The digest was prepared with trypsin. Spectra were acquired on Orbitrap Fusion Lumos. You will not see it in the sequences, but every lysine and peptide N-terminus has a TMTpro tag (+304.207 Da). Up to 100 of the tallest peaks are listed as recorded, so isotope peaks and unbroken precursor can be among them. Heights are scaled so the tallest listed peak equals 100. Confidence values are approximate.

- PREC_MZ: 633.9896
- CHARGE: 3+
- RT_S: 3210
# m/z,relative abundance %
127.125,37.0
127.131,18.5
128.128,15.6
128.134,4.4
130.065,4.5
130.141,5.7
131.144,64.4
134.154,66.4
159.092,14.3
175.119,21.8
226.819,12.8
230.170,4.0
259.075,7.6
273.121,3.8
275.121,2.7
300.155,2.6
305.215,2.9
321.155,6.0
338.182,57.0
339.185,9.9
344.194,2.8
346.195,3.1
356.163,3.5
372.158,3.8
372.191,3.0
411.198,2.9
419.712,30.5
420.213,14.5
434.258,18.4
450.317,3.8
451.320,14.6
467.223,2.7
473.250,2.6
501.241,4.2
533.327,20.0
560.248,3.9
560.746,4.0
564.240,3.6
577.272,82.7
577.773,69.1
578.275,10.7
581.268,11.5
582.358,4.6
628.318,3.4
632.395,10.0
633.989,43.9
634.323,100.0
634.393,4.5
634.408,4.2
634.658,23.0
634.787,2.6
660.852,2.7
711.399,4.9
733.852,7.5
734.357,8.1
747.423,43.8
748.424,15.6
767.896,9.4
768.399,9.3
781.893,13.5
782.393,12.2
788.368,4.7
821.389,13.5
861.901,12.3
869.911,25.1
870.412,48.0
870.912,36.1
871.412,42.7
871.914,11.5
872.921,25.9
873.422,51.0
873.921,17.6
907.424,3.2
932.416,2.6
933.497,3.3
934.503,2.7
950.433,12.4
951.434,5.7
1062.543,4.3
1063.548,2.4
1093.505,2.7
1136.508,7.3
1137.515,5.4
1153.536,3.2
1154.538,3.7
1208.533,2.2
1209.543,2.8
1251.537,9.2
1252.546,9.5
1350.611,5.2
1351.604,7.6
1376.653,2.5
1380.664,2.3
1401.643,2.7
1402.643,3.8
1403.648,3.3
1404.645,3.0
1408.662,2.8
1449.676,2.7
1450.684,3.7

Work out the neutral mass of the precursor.
Result 1898.947 Da; calc: (m/z − 1.00728) × 3.

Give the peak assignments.
175.119 is y(1); 338.182 is y(2); 467.223 is y(3); 581.268 is y(4); 419.712 is y(6)^2+; 1153.536 is y(8); 577.272 is y(8)^2+; 733.852 is y(11)^2+; 434.258 is b(1); 533.327 is b(2); 747.423 is b(4); 933.497 is b(5); 1062.543 is b(6); 781.893 is b(10)^2+; 321.155 is y(2)-NH3; 564.240 is y(4)-NH3; 821.389 is y(6)-NH3; 411.198 is y(6)-NH3^2+; 950.433 is y(7)-NH3; 1136.508 is y(8)-NH3; 1251.537 is y(9)-NH3; 1350.611 is y(10)-NH3; 1449.676 is y(11)-NH3; 628.318 is parent-NH3^3+; 633.989 is parent^3+; 501.241 is int(ETRN); 159.092 is imm(W); 305.215 is tag ion; 127.125 is reporter ion; 127.131 is reporter ion; 128.128 is reporter ion; 128.134 is reporter ion; 130.141 is reporter ion; 131.144 is reporter ion; 134.154 is reporter ion; 339.185 is y(2) M+1; 420.213 is y(6)^2+ M+1; 577.773 is y(8)^2+ M+1; 578.275 is y(8)^2+ M+2; 734.357 is y(11)^2+ M+1; 748.424 is b(4) M+1; 782.393 is b(10)^2+ M+1; 934.503 is b(5) M+1; 951.434 is y(7)-NH3 M+1; 1063.548 is b(6) M+1; 1137.515 is y(8)-NH3 M+1; 1154.538 is y(8) M+1; 1252.546 is y(9)-NH3 M+1; 1351.604 is y(10)-NH3 M+1; 1450.684 is y(11)-NH3 M+1

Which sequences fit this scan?
EVVDWETRNEYR
Chance of being right: 0.99